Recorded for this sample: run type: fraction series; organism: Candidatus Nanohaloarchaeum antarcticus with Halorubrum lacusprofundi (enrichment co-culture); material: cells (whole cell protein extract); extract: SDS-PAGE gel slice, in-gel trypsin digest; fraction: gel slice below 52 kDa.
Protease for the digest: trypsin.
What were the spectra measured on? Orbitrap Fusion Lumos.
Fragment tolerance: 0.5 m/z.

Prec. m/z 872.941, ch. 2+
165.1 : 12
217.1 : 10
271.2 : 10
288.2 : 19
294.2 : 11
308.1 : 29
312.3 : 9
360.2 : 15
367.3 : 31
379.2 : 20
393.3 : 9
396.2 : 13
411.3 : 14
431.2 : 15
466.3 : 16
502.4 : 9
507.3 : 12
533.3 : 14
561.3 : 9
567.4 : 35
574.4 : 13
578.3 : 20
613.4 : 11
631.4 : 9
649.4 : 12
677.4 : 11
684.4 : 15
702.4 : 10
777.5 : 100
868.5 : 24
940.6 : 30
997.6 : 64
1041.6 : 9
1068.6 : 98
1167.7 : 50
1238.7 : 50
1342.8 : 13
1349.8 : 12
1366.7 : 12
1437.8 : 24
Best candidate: FC(+57.02)AQAVAGYPITVYGK 0.99
Mods: carbamidomethylation on C2
Calculated monoisotopic mass: 1743.8654 Da
Share of listed intensity explained: 70%
Observed mass: 1743.867 Da
Labelled peaks: 308.1 [b2] | 367.3 [y3] | 379.2 [b3] | 466.3 [y4] | 507.3 [b4] | 561.3 [b5-NH3] | 567.4 [y5] | 578.3 [b5] | 649.4 [a6] | 677.4 [b6] | 777.5 [y7] | 940.6 [y8] | 997.6 [y9] | 1068.6 [y10] | 1167.7 [y11] | 1238.7 [y12] | 1349.8 [y13-NH3] | 1366.7 [y13] | 1437.8 [y14]